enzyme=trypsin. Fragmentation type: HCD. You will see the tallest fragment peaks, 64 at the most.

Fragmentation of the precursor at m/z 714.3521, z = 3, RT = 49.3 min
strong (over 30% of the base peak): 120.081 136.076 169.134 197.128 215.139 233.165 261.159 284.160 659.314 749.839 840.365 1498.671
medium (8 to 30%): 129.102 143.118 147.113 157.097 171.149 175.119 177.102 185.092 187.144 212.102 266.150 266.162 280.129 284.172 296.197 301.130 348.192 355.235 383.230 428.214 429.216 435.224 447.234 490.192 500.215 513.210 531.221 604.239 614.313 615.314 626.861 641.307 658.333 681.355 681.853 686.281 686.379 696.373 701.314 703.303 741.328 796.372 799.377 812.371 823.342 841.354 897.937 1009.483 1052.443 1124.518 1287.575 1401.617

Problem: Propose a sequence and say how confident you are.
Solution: {"FLSPVVPNYDNVHPN(deam)YHK": "high"}

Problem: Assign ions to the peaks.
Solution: 147.113 y1, 284.172 y2, 447.234 y3, 659.314 y5, 796.372 y6, 1009.483 y8, 1124.518 y9, 1287.575 y10, 1401.617 y11, 701.314 y11^2, 1498.671 y12, 749.839 y12^2, 799.377 y13^2, 261.159 b2, 348.192 b3, 129.102 y1-H2O, 266.162 y2-H2O, 741.328 y12-NH3^2, 233.165 a2, 157.097 SP-CO internal, 169.134 PV-CO internal, 185.092 SP internal, 197.128 PV internal, 212.102 PN internal, 266.150 SPV-H2O internal, 284.160 SPV internal, 296.197 PVV internal, 301.130 YH internal, 383.230 SPVV internal, 490.192 PNYD internal, 513.210 HPN(deam)Y internal, 604.239 PNYDN internal, 703.303 PNYDNV internal, 120.081 immonium F, 136.076 immonium Y

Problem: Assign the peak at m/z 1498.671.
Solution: The signal at m/z 1498.671 corresponds to y12, namely the last 12 residues (PNYDNVHPNYHK), charge 1+.